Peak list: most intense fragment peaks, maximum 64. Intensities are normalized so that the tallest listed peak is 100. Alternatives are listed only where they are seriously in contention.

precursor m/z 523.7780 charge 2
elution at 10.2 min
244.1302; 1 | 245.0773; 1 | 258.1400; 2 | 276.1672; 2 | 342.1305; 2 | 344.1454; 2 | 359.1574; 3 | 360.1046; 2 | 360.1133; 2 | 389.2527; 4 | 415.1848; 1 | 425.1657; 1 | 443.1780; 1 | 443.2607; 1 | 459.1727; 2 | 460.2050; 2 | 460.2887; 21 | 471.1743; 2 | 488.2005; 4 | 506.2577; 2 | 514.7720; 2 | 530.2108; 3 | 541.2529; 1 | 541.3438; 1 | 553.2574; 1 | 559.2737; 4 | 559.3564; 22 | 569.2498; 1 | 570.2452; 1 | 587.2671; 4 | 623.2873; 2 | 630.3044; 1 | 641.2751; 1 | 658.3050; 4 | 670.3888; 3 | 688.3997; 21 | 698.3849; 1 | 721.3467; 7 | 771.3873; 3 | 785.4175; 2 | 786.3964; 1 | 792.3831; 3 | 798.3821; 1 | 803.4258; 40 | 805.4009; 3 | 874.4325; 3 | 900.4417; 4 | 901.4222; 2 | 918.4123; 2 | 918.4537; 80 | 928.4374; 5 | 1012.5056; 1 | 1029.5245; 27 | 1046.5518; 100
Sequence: KDDEVAITR
Confidence: 0.99
Mass error: +1.0 ppm | Cleavages seen: 7 of 8 | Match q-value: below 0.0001 | Precursor neutral mass: 1045.541 Da | Residues whose order the peaks leave open: T8-R9
Fragment ions: 244.1302 b2 | 245.0773 int(DE) | 276.1672 y2 | 342.1305 b3-NH3 | 344.1454 int(DEV) | 359.1574 b3 | 360.1046 int(DDE) | 389.2527 y3 | 415.1848 int(DEVA) | 443.2607 y4-NH3 | 459.1727 int(DDEV) | 460.2050 a4 | 460.2887 y4 | 471.1743 b4-NH3 | 488.2005 b4 | 514.7720 precursor-H2O^2 | 541.3438 y5-H2O | 559.2737 a5 | 559.3564 y5 | 570.2452 b5-NH3 | 587.2671 b5 | 641.2751 b6-NH3 | 658.3050 b6 | 670.3888 y6-H2O | 688.3997 y6 | 771.3873 b7 | 785.4175 y7-H2O | 786.3964 y7-NH3 | 803.4258 y7 | 900.4417 y8-H2O | 901.4222 y8-NH3 | 918.4537 y8 | 1046.5518 precursor

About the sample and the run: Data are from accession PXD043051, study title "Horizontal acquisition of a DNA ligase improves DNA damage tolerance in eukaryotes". The sample material stems from Adineta vaga. The sample: material: whole animal soluble protein extract. Digested with trypsin. MS instrument: timsTOF Pro.